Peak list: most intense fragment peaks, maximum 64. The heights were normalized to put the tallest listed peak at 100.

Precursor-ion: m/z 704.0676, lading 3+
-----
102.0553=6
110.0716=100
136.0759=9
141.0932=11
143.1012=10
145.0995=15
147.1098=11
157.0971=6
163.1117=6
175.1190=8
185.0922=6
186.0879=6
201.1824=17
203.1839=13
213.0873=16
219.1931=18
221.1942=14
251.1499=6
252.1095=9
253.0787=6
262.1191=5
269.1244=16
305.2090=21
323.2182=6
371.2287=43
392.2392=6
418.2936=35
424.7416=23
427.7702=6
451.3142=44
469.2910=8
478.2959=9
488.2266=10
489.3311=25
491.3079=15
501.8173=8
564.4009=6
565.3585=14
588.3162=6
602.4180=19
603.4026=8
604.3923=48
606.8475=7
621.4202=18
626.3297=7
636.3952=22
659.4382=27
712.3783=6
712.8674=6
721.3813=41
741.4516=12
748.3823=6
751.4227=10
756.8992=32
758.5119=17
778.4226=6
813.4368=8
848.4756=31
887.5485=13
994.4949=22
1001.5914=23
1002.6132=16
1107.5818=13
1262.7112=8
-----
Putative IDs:
1. (itraq8)-LAIGVEGGFNPDANK(itraq8) [secure]
Molecular formula: C80[13C]14H152N24[15N]2O28 | Calculated mass: 2109.1680 Da | Precursor mass error: +6.2 ppm | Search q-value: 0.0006 | From protein: ubiquitinyl hydrolase 1 (C7M84_012369, A0A423SYU4) | Protein positions: 90-104 | Taxon: Penaeus vannamei | Precursor neutral mass: 2109.181 Da
Fragment annotation: 451.3142 -> y1 | 565.3585 -> y2 | 636.3952 -> y3 | 751.4227 -> y4 | 848.4756 -> y5 | 424.7416 -> y5 2+ | 418.2936 -> b1 | 489.3311 -> b2 | 602.4180 -> b3 | 659.4382 -> b4 | 758.5119 -> b5 | 887.5485 -> b6 | 1001.5914 -> b8 | 1262.7112 -> b10 | 262.1191 -> int GGF | 102.0553 -> imm(E)

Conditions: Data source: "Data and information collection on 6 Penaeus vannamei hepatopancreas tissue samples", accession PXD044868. Biological source: Penaeus vannamei. Conditions of this sample: material: hepatopancreas; treatment: white spot syndrome virus infection; time: 12 h post infection. Enzymatic digestion was performed using trypsin. Instrument for these spectra: Q Exactive HF.